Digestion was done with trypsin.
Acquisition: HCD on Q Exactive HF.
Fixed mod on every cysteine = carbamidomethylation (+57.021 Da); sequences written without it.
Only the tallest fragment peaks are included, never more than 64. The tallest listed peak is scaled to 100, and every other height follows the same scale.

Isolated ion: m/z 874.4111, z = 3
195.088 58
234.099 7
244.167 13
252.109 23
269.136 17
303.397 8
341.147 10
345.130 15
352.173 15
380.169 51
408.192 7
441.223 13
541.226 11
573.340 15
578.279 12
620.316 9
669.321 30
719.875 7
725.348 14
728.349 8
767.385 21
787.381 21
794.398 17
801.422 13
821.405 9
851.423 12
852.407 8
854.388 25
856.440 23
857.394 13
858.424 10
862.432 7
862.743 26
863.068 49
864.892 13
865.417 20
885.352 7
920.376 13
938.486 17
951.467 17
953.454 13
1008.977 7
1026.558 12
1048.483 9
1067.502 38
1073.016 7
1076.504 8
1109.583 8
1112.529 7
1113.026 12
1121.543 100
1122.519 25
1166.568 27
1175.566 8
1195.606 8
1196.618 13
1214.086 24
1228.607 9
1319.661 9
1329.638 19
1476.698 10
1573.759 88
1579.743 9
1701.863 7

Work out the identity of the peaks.
441.223 (y3 +HER) | 578.279 (y4 +H) | 725.348 (y5 +F) | 854.388 (y6 +E) | 953.454 (y7 +V) | 1067.502 (y8 +N) | 1166.568 (y9 +V) | 1329.638 (y10 +Y) | 1476.698 (y11 +F) | 1573.759 (y12 +P) | 787.381 (y12++) | 1701.863 (y13 +K) | 851.423 (y13++) | 951.467 (y15++ +AE) | 1008.977 (y16++ +D) | 1073.016 (y18++ +GA) | 1121.543 (y19++ +P) | 1214.086 (y21++ +GQ) | 195.088 (b2 +GH) | 252.109 (b3 +G) | 380.169 (b4 +Q) | 920.376 (b10) | 1048.483 (b11 +K) | 728.349 (b14++ +PFY) | 1112.529 (y19-H2O++) | 1113.026 (y19-NH3++) | 234.099 (b3-H2O) | 352.173 (a4) | 341.147 (int(PGAD)) | 408.192 (int(PFY)) | 541.226 (int(PGADAE))

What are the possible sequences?
GHGQPGADAEKPFYVNVEFHHER
Est. probability: 99%

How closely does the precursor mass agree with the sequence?
From the calculated m/z, 874.4142, an error of -3.5 ppm follows.

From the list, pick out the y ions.
y3, y4, y5, y6, y7, y8, y9, y10, y11, y12, y13, y15, y16, y18, y19 and y21.

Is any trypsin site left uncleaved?
No.